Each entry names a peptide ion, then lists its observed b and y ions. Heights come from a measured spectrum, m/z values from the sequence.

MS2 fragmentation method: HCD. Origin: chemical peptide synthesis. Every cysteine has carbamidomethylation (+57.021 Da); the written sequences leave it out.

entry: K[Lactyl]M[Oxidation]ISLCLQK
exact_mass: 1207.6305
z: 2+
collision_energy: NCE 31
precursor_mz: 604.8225
Mz: [147.113, 274.641, 275.171, 348.159, 374.705, 388.255, 461.243, 661.359]
intensity: [100, 4, 41, 97, 1, 28, 45, 52]
label: ["y1", "b4^2", "y2", "b2", "y6^2", "y3", "b3", "b5"]

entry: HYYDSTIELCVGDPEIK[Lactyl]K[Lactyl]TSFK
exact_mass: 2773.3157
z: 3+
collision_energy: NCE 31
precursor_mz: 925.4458
Mz: [147.113, 290.114, 294.181, 301.130, 381.213, 440.695, 441.750, 464.193, 482.261, 498.292, 505.217, 561.759, 579.220, 611.340, 641.774, 666.252, 668.853, 682.377, 746.898, 767.299, 880.384, 882.493, 946.922, 995.577, 1009.426, 1122.510, 1124.620, 1221.672, 1319.136, 1336.699, 1393.721, 1438.631, 1492.789]
intensity: [21, 1, 11, 15, 21, 13, 4, 10, 33, 5, 25, 11, 12, 80, 2, 6, 3, 38, 2, 31, 42, 41, 2, 22, 78, 32, 19, 100, 6, 12, 42, 1, 11]
label: ["y1", "b4^2", "y2", "b2", "y3", "b7^2", "y6^2", "b3", "y4", "y7^2", "b8^2", "b9^2", "b4", "y9^2", "b10^2", "b5", "y10^2", "y5", "y12^2", "b6", "b7", "y6", "b16^2", "y7", "b8", "b9", "y8", "y9", "y21^2", "y10", "y11", "b12", "y12"]

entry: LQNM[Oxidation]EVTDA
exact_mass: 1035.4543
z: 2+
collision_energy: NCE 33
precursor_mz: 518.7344
Mz: [205.082, 242.150, 306.130, 356.193, 405.198, 503.228, 632.271, 731.339, 832.387]
intensity: [100, 24, 26, 20, 2, 29, 75, 18, 2]
label: ["y2", "b2", "y3", "b3", "y4", "b4", "b5", "b6", "b7"]

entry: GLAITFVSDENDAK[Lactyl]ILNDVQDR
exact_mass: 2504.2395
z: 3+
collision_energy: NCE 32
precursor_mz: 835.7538
Mz: [171.113, 175.119, 242.150, 259.140, 290.146, 316.654, 355.234, 373.675, 418.204, 430.217, 456.282, 486.759, 517.273, 586.817, 603.350, 622.336, 632.300, 702.419, 736.871, 746.343, 789.451, 858.905, 859.427, 902.421, 904.477, 937.481, 951.956, 972.511, 1033.520, 1147.563, 1168.074, 1172.627, 1243.664, 1262.590, 1333.627, 1358.691, 1472.734, 1533.743, 1601.777, 1803.836, 1902.904]
intensity: [32, 30, 61, 1, 15, 1, 9, 1, 21, 3, 6, 1, 32, 4, 9, 1, 25, 9, 1, 75, 2, 1, 100, 1, 1, 1, 1, 64, 3, 1, 1, 22, 7, 4, 7, 5, 2, 2, 1, 1, 1]
label: ["b2", "y1", "b3", "y4^2", "y2", "y5^2", "b4", "y6^2", "y3", "y7^2", "b5", "y8^2", "y4", "y9^2", "b6", "y10^2", "y5", "b7", "y12^2", "y6", "b8", "y14^2", "y7", "y15^2", "b9", "b17^2", "y16^2", "y8", "b10", "b11", "y20^2", "y9", "y10", "b12", "b13", "y11", "y12", "b14", "y13", "y15", "y16"]

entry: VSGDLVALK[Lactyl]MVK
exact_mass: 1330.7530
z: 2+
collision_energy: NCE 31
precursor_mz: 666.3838
Mz: [147.113, 187.108, 244.129, 246.181, 359.156, 377.222, 430.767, 472.240, 478.277, 571.309, 577.338, 593.331, 690.422, 761.459, 860.527, 973.611, 1086.586, 1088.638, 1145.660, 1232.692]
intensity: [27, 50, 4, 10, 31, 18, 2, 26, 1, 4, 31, 1, 24, 100, 54, 19, 2, 9, 33, 27]
label: ["y1", "b2", "b3", "y2", "b4", "y3", "y7^2", "b5", "b9^2", "b6", "y4", "b11^2", "y5", "y6", "y7", "y8", "b10", "y9", "y10", "y11"]

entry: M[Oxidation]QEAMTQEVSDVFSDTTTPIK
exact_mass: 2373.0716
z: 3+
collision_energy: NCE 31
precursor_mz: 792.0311
Mz: [147.113, 260.197, 276.101, 357.250, 405.144, 458.297, 476.181, 559.345, 607.221, 655.827, 660.393, 705.362, 708.269, 836.328, 862.452, 965.370, 1009.520, 1064.439, 1223.615, 1310.647, 1409.716, 1512.635, 1538.758]
intensity: [53, 26, 23, 100, 17, 26, 23, 8, 13, 13, 15, 47, 24, 4, 14, 26, 78, 3, 8, 30, 3, 7, 4]
label: ["y1", "y2", "b2", "y3", "b3", "y4", "b4", "y5", "b5", "y12^2", "y6", "y13^2", "b6", "b7", "y8", "b8", "y9", "b9", "y11", "y12", "y13", "b13", "y14"]

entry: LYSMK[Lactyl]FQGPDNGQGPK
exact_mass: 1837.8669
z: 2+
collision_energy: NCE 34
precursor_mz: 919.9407
Mz: [147.113, 244.166, 277.155, 301.187, 364.187, 429.246, 486.267, 495.227, 600.310, 672.831, 695.343, 715.337, 812.390, 869.411, 997.470, 1144.538, 1344.654, 1475.695, 1562.727]
intensity: [5, 7, 22, 19, 30, 5, 21, 2, 23, 2, 2, 5, 33, 100, 15, 62, 17, 4, 9]
label: ["y1", "y2", "b2", "y3", "b3", "y4", "y5", "b4", "y6", "y12^2", "b5", "y7", "y8", "y9", "y10", "y11", "y12", "y13", "y14"]

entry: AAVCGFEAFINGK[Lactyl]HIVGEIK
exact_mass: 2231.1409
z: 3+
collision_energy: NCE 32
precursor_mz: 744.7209
Mz: [143.081, 147.113, 242.150, 260.197, 402.181, 446.261, 459.202, 498.298, 545.329, 583.830, 640.372, 658.413, 713.906, 735.313, 749.425, 787.875, 795.472, 813.946, 887.480, 915.991, 995.588, 996.006, 1052.610, 1166.653, 1279.737, 1426.805, 1497.842, 1626.885]
intensity: [100, 59, 66, 35, 10, 49, 1, 2, 34, 5, 22, 5, 5, 1, 66, 10, 11, 19, 5, 33, 4, 16, 21, 58, 25, 4, 15, 10]
label: ["b2", "y1", "b3", "y2", "b4", "y4", "b5", "y8^2", "y5", "y10^2", "y11^2", "y6", "y12^2", "b7", "y13^2", "b14^2", "y7", "y14^2", "y15^2", "y16^2", "y8", "y17^2", "y9", "y10", "y11", "y12", "y13", "y14"]

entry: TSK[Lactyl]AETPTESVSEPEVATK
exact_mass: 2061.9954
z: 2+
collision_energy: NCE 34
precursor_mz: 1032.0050
Mz: [147.113, 248.160, 319.198, 389.203, 418.266, 644.361, 690.330, 860.436, 1046.536, 1373.679, 1474.727]
intensity: [14, 16, 16, 32, 15, 98, 14, 41, 19, 100, 20]
label: ["y1", "y2", "y3", "b3", "y4", "y6", "b6", "y8", "y10", "y13", "y14"]

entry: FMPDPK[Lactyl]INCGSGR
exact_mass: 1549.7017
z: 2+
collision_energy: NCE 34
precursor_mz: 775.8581
Mz: [175.119, 232.140, 279.116, 376.194, 536.225]
intensity: [100, 24, 46, 38, 17]
label: ["y1", "y2", "b2", "y4", "y5"]